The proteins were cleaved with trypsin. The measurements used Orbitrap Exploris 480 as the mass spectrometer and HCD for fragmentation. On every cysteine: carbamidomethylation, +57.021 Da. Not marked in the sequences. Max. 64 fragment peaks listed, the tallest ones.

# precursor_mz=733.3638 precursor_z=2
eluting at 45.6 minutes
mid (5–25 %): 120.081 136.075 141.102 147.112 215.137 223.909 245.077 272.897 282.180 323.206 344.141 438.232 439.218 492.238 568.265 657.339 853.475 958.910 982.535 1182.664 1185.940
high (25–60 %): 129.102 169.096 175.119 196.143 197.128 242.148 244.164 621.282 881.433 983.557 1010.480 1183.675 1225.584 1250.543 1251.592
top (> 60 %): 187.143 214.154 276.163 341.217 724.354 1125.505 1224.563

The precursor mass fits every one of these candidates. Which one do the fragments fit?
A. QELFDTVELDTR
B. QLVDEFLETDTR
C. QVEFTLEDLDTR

B, peptide QLVDEFLETDTR. A count of matched b and y ions gives 2 for A, 10 for B and 2 for C.

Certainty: 99%
Peaks accounted for:
175.119,y1
276.163,y2
492.238,y4
621.282,y5
881.433,y7
1010.480,y8
1125.505,y9
1224.563,y10
242.148,b2
341.217,b3
323.206,b3-H2O
438.232,b4-H2O
439.218,b4-NH3
568.265,b5-NH3
214.154,a2
724.354,precursor-H2O(2+)
245.077,int DE
344.141,int VDE
120.081,imm. F